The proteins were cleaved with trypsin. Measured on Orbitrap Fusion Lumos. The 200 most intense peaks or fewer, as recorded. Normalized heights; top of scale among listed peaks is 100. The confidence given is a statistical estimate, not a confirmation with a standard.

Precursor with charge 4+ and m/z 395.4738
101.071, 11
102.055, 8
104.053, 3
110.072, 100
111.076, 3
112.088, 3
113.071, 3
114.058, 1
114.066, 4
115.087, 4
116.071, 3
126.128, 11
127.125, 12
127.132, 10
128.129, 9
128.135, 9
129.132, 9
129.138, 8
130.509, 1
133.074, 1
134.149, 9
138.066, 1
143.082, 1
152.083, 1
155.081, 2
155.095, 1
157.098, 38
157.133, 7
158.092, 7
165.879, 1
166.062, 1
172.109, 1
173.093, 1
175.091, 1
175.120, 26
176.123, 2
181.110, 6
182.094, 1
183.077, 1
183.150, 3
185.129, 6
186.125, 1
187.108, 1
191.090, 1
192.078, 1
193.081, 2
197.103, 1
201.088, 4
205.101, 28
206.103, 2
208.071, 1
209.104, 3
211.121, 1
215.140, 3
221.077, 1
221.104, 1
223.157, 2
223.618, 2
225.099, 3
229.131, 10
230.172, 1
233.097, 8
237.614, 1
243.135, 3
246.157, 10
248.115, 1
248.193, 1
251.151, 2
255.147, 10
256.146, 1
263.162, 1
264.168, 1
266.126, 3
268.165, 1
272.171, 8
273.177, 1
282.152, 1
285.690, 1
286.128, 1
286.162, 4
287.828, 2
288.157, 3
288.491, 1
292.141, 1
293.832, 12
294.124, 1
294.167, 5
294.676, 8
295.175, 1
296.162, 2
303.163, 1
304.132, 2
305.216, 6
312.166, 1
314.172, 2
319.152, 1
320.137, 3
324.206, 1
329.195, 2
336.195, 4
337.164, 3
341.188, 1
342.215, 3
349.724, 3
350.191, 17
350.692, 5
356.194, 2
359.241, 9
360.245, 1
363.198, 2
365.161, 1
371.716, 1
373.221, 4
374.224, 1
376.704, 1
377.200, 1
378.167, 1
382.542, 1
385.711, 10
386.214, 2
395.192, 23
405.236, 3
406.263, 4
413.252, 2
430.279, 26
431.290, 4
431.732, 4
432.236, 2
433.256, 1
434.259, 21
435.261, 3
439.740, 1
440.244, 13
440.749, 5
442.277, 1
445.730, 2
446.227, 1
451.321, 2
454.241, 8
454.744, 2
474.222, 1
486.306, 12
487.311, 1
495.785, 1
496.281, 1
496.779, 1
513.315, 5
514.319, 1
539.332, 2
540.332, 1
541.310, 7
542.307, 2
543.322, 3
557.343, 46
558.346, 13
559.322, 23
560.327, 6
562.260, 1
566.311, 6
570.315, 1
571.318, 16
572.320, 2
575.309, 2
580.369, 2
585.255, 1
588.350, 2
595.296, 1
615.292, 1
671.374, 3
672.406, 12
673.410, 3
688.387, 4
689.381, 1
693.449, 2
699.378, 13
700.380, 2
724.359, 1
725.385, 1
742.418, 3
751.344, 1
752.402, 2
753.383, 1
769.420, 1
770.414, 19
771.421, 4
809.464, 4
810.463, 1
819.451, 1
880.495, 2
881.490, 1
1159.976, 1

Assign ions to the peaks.
y1 +R	175.12
y2 +A	246.16
y3 +L	359.24
y4 +A	430.28
y5 +E	559.32
y6 +L	672.41
y7 +H	809.46
y7^2	405.24
y8 +A	880.50
y10^3 +HQ	382.54
b1 +[TMTpro]-E	434.26
b2 +H	571.32
b2^2	286.16
b3 +Q	699.38
b3^2	350.19
b4 +A	770.41
b4^2	385.71
b5^2 +H	454.24
b5^3	303.16
b7^2 +LE	575.31
y1-NH3	158.09
y2-NH3	229.13
y3-NH3	342.22
y4-NH3	413.25
y5-H2O	541.31
b3-H2O^2	341.19
b4-H2O	752.40
b4-NH3	753.38
b4-H2O^2	376.70
b4-NH3^2	377.20
b5-NH3^2	445.73
a1	406.26
a2	543.32
a4	742.42
int(AL-CO)	157.13
int(EA-CO)	173.09
int(AH-CO)	181.11
int(EA-H2O)	183.08
int(AL)	185.13
int(EA)	201.09
int(AH)	209.10
int(LE-CO)	215.14
int(HL-CO)	223.16
int(LE)	243.14
int(HL)	251.15
int(HQ)	266.13
int(LEA-H2O)	296.16
int(LEA)	314.17
int(HQA)	337.16
int(HQAH)	474.22
Q immonium	101.07
E immonium	102.06
H immonium	110.07
R-NH3 immonium	112.09
intact tag	305.22
tag reporter	126.13
tag reporter	127.13
tag reporter	127.13
tag reporter	128.13
tag reporter	128.14
tag reporter	129.13
tag reporter	129.14
tag reporter	134.15
H immonium M+1	111.08
y1 M+1	176.12
b3^2 M+1	350.69
y3 M+1	360.25
b4^2 M+1	386.21
b1 M+1	435.26
b5^2 M+1	454.74
y5 M+1	560.33
b2 M+1	572.32
y6 M+1	673.41
b3 M+1	700.38
b4 M+1	771.42
y7 M+1	810.46

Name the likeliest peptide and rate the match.
[TMTpro]-EHQAHLEALAR - confident, 99%

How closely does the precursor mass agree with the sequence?
A theoretical m/z of 395.4722 puts the error at +3.9 ppm.